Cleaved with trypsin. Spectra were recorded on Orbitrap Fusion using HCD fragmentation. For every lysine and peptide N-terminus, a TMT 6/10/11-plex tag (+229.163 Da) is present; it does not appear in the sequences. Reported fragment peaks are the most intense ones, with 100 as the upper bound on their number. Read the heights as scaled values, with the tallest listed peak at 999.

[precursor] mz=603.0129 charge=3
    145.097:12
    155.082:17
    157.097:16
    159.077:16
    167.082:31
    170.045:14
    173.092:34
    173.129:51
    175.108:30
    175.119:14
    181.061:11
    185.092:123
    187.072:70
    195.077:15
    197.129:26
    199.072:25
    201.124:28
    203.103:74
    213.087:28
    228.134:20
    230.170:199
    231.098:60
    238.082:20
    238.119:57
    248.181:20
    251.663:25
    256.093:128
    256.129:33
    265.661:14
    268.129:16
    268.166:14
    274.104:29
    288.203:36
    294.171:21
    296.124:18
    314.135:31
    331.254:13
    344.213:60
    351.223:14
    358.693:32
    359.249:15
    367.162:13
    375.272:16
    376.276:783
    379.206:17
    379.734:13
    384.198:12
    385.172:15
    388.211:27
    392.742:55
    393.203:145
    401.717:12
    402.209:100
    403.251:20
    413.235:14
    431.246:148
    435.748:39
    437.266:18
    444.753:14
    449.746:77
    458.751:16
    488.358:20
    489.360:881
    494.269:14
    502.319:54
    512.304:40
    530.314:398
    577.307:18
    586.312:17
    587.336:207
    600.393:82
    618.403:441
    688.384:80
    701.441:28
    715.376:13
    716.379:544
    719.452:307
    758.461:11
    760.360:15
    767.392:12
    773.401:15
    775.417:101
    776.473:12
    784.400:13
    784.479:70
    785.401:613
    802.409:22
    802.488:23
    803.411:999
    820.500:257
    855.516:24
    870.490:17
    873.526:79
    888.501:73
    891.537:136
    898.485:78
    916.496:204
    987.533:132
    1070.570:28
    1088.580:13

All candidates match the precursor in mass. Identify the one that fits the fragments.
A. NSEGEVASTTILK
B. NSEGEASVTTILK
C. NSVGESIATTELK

C, peptide NSVGESIATTELK.

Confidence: near certain
Assigned peaks: 803.411 = b6+, 489.360 = y2+, 376.276 = y1+, 785.401 = b6-H2O+, 716.379 = b5+, 618.403 = y3+, 530.314 = b3+, 719.452 = y4+, 820.500 = y5+, 587.336 = b4+, 916.496 = b7+, 230.170 = intact tag, 431.246 = b2+, 891.537 = y6+, 987.533 = b8+, 256.093 = int GES-H2O, 185.092 = int TT-H2O, 775.417 = a6+, 600.393 = y3-H2O+, 688.384 = a5+, 873.526 = y6-H2O+, 898.485 = b7-H2O+, 203.103 = int TT, 888.501 = a7+, 187.072 = int GE, 344.213 = b1+, 231.098 = int TE, 502.319 = a3+, 173.129 = int SI-CO, 512.304 = b3-H2O+, 173.092 = int AT, 175.108 = int TT-CO, 274.104 = int GES, 1070.570 = b9-H2O+, 213.087 = int TE-H2O, 201.124 = int SI, 701.441 = y4-H2O+, 802.488 = y5-H2O+, 403.251 = a2+, 437.266 = y6-H2O++, 155.082 = int AT-H2O, 157.097 = int VG, 159.077 = int GE-CO, 359.249 = y1-NH3+, 351.223 = y4-H2O++, 413.235 = b2-H2O+, 1088.580 = b9+, 145.097 = int AT-CO